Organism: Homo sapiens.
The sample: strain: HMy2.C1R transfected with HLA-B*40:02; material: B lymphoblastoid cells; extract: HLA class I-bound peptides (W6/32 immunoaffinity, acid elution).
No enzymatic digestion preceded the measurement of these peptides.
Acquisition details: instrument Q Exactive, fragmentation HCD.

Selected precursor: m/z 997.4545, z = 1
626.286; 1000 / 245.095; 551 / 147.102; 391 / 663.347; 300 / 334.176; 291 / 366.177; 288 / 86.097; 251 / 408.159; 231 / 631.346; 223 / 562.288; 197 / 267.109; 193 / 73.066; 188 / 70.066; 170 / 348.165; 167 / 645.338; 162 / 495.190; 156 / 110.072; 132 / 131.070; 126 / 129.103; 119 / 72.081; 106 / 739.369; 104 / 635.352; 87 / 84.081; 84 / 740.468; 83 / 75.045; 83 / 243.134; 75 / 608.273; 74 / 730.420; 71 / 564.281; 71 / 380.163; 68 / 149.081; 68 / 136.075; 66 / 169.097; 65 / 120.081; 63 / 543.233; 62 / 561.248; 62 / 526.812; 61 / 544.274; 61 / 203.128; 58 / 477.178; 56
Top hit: EELPM[+15.9949]YSL 90%
Molecular formula: C44H68N8O16S
Calculated mass: 996.4474 Da
Mass error: -0.2 ppm
Matched intensity: 34%
Bonds covered: 2 of 7
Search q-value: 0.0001
Organism: Homo sapiens
Fragment ions:
m/z 70.066: imm P
m/z 86.097: imm L/I
m/z 136.075: imm Y
m/z 408.159: int PM[+15.9949]Y
m/z 495.190: int PM[+15.9949]YS
m/z 562.288: y5-CH4SO
m/z 608.273: y5-H2O
m/z 626.286: y5
m/z 739.369: y6